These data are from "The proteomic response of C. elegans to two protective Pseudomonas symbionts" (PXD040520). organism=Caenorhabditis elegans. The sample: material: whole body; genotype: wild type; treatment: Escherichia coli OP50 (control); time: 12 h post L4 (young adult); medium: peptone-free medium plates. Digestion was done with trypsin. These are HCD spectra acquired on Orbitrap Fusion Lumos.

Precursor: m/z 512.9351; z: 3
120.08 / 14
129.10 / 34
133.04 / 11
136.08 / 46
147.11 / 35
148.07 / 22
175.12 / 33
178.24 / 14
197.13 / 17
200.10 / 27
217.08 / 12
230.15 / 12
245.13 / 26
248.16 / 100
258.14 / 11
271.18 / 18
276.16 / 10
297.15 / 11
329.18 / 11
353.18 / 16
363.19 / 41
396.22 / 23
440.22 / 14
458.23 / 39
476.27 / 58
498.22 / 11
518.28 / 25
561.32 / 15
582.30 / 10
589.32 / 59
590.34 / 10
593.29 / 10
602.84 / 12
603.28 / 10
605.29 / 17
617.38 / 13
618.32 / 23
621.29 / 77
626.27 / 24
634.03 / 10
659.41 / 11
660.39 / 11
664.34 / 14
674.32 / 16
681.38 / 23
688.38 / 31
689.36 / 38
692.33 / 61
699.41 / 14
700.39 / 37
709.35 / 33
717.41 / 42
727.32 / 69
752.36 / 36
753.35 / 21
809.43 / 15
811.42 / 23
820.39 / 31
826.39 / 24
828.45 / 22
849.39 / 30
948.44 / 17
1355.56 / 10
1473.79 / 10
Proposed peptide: KAEEYAQQLIDTK (confident)
Modifications: none
Precursor mass error: +0.2 ppm
Explained intensity: 47%
Species: Caenorhabditis elegans
Measured neutral mass: 1535.783 Da
Order taken from the database: K1-E3
Ions assigned:
129.10	y1-H2O
136.08	imm. Y
147.11	y1
200.10	internal-AQ
217.08	internal-DT
230.15	y2-H2O
248.16	y2
329.18	b3
363.19	y3
440.22	b4-H2O
458.23	b4
476.27	y4
603.28	b5-H2O
621.29	b5
664.34	a6
674.32	b6-H2O
692.33	b6
699.41	y6-H2O
700.39	y6-NH3
717.41	y6
820.39	b7
828.45	y7-NH3
948.44	b8